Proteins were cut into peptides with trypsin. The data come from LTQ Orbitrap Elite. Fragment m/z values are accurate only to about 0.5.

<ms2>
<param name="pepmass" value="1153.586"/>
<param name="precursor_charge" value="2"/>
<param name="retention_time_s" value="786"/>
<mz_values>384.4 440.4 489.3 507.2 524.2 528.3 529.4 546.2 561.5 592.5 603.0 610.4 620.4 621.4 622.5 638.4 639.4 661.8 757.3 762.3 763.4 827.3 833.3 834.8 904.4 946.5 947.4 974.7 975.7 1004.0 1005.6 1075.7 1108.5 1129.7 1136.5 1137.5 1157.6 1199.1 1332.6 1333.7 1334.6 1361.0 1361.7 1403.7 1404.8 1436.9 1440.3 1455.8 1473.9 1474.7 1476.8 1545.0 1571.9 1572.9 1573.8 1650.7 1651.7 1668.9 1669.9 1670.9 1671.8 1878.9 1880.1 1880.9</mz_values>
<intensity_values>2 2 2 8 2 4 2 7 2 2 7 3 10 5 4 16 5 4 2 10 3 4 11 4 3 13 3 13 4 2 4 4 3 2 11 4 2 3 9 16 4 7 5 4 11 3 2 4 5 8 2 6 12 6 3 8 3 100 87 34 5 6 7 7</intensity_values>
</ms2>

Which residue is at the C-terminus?
Arginine, symbol R.

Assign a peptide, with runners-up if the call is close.
1. VLSQPIPPAAGEAELATDQQDR: 0.99

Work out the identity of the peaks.
546.2 y4
762.3 y6
833.3 y7
946.5 y8
1075.7 y9
1332.6 y12
1403.7 y13
1474.7 y14
1571.9 y15
1668.9 y16
1878.9 y18
1004.0 y19^2
638.4 b6
974.7 b10
1473.9 b15
1545.0 b16
528.3 y4-H2O
1129.7 y10-NH3
1650.7 y16-H2O
507.2 b5-H2O
620.4 b6-H2O
1455.8 b15-H2O
610.4 a6
639.4 b6+i
763.4 y6+i
947.4 y8+i
975.7 b10+i
1572.9 y15+i
1669.9 y16+i
1880.1 y18+i